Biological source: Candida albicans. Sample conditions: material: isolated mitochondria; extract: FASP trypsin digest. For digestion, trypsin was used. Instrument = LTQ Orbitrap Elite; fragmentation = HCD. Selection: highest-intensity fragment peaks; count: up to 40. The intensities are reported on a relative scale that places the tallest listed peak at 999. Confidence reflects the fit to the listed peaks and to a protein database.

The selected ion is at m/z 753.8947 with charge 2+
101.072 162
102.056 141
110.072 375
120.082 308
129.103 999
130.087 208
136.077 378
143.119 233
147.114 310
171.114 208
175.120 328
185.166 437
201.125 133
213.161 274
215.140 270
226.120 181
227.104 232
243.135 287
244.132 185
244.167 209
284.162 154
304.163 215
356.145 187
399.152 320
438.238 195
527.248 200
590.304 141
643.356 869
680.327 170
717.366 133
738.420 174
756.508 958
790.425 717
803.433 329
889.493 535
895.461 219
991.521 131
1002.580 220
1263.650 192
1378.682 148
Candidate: KDTC[Carbamidomethyl]LVFPGSGLGR (prob. 99%)
Mods: carbamidomethylation on C4 | Formula: C65H107N19O20S | Mass error: +5.8 ppm | Bonds covered: 7 of 13 | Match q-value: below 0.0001 | Protein match: Uncharacterized protein (CAALFM_C109520CA, Q5APE9)
Peak identities:
120.082	immonium F
175.120	y1
226.120	b2-18
227.104	b2-17
244.132	b2
643.356	y7
717.366	b6
790.425	y8
889.493	y9
1002.580	y10
1263.650	y12
1378.682	y13